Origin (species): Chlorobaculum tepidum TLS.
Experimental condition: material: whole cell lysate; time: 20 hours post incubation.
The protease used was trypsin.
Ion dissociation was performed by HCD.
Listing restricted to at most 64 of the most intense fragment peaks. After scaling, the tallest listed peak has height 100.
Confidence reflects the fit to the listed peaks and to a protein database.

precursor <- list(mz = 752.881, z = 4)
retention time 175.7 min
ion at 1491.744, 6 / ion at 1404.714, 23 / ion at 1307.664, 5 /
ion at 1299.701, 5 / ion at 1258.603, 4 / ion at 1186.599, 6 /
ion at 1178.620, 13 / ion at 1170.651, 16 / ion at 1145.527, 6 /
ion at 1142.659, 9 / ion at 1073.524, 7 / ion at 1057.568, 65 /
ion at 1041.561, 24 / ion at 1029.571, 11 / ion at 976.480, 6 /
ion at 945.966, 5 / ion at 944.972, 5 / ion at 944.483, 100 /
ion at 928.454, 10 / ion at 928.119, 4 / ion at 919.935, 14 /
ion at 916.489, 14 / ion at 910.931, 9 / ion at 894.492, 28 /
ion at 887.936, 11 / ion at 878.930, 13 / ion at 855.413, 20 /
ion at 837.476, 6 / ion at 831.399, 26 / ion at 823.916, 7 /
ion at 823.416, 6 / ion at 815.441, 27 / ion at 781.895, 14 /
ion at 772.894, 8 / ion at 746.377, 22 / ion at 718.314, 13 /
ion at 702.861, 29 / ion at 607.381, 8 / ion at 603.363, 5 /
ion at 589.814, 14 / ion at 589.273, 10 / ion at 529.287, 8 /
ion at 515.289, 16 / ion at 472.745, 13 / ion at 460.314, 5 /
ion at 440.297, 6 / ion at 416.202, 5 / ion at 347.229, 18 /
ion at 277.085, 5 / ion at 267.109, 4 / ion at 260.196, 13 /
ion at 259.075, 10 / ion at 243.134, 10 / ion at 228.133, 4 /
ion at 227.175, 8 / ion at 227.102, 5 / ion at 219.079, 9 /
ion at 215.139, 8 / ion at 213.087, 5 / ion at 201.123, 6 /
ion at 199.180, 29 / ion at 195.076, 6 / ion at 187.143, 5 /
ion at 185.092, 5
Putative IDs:
1. LLGRYPDELLEM(ox)ASPEHFGTEFLSLK: near certain, 99%
Molecular formula: C137H210N32O42S
Explained intensity: 84%
Measured neutral mass: 3007.495 Da
Fragment ions: 260.196 y2 +LK; 347.229 y3 +S; 460.314 y4 +L; 607.381 y5 +F; 837.476 y7 +TE; 894.492 y8 +G; 1041.561 y9 +F; 1178.620 y10 +H; 589.814 y10(2+); 1307.664 y11 +E; 1404.714 y12 +P; 702.861 y12(2+); 1491.744 y13 +S; 746.377 y13(2+); 781.895 y14(2+) +A; 855.413 y15(2+) +M(ox); 919.935 y16(2+) +E; 976.480 y17(2+) +L; 928.119 y24(3+); 227.175 b2 +LL; 440.297 b4 +GR; 603.363 b5 +Y; 815.441 b7 +PD; 944.483 b8 +E; 472.745 b8(2+); 1057.568 b9 +L; 529.287 b9(2+); 1170.651 b10 +L; 1299.701 b11 +E; 772.894 y14-H2O(2+); 823.416 y15-CH4SO(2+); 887.936 y16-CH4SO(2+); 910.931 y16-H2O(2+); 199.180 a2; 916.489 a8; 1029.571 a9; 1142.659 a10; 185.092 internal SP; 201.123 internal LS; 213.087 internal PD; 215.139 internal EL-CO; 219.079 internal M(ox)A; 227.102 internal PE; 243.134 internal EL; 259.075 internal EM(ox)-H2O; 267.109 internal EH; 277.085 internal EM(ox); 823.916 y15-CH4SO(2+)+i; 928.454 y24(3+)+i